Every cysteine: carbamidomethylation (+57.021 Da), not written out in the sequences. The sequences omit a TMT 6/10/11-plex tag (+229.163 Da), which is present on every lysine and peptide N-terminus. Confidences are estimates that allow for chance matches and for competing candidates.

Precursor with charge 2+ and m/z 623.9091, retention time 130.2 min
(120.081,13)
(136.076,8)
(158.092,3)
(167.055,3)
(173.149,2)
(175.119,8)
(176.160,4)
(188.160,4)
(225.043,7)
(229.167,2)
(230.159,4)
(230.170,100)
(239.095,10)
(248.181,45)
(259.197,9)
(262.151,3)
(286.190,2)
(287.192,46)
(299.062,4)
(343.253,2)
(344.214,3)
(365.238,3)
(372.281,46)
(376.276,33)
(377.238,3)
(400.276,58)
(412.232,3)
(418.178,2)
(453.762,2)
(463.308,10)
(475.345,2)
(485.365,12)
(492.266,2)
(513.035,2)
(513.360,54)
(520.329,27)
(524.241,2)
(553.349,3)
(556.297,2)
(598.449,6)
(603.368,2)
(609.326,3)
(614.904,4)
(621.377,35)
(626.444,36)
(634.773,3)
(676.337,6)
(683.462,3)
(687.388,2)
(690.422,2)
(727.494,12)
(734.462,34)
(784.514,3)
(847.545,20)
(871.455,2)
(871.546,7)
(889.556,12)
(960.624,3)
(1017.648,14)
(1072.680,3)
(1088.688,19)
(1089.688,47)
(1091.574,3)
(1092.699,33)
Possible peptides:
- GILLTGSK (confident, 99%)
PTMs: only the fixed ones
Chemical formula: C51[13C]8H105N11[15N]2O15
Precursor error: -2.1 ppm
Bonds covered: 7 of 7
Organism: Homo sapiens
Observed mass: 1245.804 Da
Annotation:
(120.081,13) (?)
(136.076,8) (?)
(158.092,3) (?)
(167.055,3) (?)
(173.149,2) (?)
(175.119,8) (?)
(176.160,4) (?)
(188.160,4) (?)
(225.043,7) (?)
(229.167,2) (?)
(230.159,4) (?)
(230.170,100) (whole tag)
(239.095,10) (?)
(248.181,45) (?)
(259.197,9) (a1+)
(262.151,3) (?)
(286.190,2) (?)
(287.192,46) (b1+)
(299.062,4) (?)
(343.253,2) (?)
(344.214,3) (?)
(365.238,3) (?)
(372.281,46) (a2+)
(376.276,33) (y1+)
(377.238,3) (?)
(400.276,58) (b2+)
(412.232,3) (?)
(418.178,2) (?)
(453.762,2) (?)
(463.308,10) (y2+)
(475.345,2) (?)
(485.365,12) (a3+)
(492.266,2) (?)
(513.035,2) (?)
(513.360,54) (b3+)
(520.329,27) (y3+)
(524.241,2) (?)
(553.349,3) (?)
(556.297,2) (?)
(598.449,6) (a4+)
(603.368,2) (y4-H2O+)
(609.326,3) (?)
(614.904,4) (p-H2O++)
(621.377,35) (y4+)
(626.444,36) (b4+)
(634.773,3) (?)
(676.337,6) (?)
(683.462,3) (?)
(687.388,2) (?)
(690.422,2) (?)
(727.494,12) (b5+)
(734.462,34) (y5+)
(784.514,3) (b6+)
(847.545,20) (y6+)
(871.455,2) (?)
(871.546,7) (b7+)
(889.556,12) (?)
(960.624,3) (y7+)
(1017.648,14) (?)
(1072.680,3) (?)
(1088.688,19) (?)
(1089.688,47) (?)
(1091.574,3) (?)
(1092.699,33) (?)

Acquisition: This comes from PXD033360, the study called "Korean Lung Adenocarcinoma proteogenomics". This sample is of Homo sapiens origin. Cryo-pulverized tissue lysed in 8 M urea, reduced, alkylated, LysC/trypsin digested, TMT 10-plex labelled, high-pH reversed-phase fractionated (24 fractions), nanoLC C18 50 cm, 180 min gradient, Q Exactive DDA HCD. Recorded for this sample: material: lung tissue; clinical group: never-smoker lung adenocarcinoma without EGFR or ALK alteration; extract: tryptic peptides, high-pH reversed-phase fraction, global proteome; fraction: 5. The digest was prepared with trypsin. The measurements used Q Exactive as the mass spectrometer and HCD for fragmentation.